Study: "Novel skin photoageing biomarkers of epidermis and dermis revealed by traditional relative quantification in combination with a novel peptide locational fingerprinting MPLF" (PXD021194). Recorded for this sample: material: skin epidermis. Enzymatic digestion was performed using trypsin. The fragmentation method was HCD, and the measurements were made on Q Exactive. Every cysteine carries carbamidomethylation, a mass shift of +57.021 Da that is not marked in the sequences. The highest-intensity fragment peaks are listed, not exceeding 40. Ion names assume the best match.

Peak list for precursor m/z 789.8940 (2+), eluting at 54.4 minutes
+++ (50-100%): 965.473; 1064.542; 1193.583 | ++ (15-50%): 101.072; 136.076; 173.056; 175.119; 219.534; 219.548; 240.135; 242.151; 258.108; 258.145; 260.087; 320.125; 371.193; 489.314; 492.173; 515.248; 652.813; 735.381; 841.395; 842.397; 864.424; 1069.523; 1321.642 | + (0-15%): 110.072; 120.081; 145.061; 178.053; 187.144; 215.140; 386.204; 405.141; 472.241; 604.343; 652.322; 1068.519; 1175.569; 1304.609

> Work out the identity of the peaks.
175.119 y1
489.314 y4
604.343 y5
735.381 y6
864.424 y7
965.473 y8
1064.542 y9
1193.583 y10
1321.642 y11
145.061 b1
258.145 b2
386.204 b3
515.248 b4
1175.569 y10-H2O
1304.609 y11-NH3
652.322 y11-H2O^2
652.813 y11-NH3^2
240.135 b2-H2O
242.151 int LQ
258.108 int QE
371.193 int LQE
101.072 Imm-Q

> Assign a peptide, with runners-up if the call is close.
{"[Carbamyl]-TLQEVTEMDSVKR": "fairly confident"}

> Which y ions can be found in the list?
y1, y4, y5, y6, y7, y8, y9, y10 and y11.

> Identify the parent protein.
Epiplakin (EPPK1, P58107), residues 2742 to 2754.

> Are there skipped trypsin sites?
Missed cleavage count: 1; located after K12.

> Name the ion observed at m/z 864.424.
The signal at m/z 864.424 is annotated y7: the last 7 residues (EMDSVKR), charge 1+.